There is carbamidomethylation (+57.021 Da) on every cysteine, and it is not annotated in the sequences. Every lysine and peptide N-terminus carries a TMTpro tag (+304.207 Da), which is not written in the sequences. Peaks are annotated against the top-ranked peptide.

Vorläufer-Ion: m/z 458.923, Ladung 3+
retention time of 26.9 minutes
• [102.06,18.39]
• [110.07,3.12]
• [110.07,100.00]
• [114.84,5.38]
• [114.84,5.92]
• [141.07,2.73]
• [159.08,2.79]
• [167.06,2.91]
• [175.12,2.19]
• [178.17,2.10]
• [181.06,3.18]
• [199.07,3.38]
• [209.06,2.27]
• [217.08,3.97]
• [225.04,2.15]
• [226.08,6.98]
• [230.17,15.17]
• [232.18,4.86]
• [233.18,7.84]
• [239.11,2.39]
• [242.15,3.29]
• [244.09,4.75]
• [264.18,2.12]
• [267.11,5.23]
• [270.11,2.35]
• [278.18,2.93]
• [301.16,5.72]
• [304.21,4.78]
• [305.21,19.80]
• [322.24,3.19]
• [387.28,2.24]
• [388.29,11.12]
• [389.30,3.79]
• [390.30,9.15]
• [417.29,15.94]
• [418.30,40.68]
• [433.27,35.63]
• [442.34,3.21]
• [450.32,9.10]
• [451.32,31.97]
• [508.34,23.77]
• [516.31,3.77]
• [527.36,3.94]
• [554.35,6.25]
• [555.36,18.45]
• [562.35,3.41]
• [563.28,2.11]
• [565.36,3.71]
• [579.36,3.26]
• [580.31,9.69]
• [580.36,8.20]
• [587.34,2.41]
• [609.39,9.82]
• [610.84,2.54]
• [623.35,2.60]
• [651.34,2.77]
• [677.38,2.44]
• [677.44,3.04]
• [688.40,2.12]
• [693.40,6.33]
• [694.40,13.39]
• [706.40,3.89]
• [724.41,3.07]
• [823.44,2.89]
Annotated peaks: y1 at 451.32 | y2 at 508.34 | y3 at 609.39 | y4 at 724.41 | b1 at 433.27 | b2 at 580.31 | b3 at 651.34 | y4-H2O at 706.40 | b2-CH4SO at 516.31 | b2-NH3 at 563.28 | b3-CH4SO at 587.34 | a3 at 623.35 | whole tag at 305.21
Sequence: QM(ox)ADTGK
Chance of being right: 99%
Calculated mass: 1373.7470 Da; Explained intensity: 27%; Bonds covered: 6 of 6; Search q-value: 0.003; Observed mass: 1373.747 Da; Residues whose order the peaks leave open: none

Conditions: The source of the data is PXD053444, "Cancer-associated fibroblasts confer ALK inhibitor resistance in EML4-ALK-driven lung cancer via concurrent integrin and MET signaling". The sample originates from Homo sapiens. The protease used was trypsin. The peptide ions were fragmented by HCD; the mass spectrometer was Q Exactive.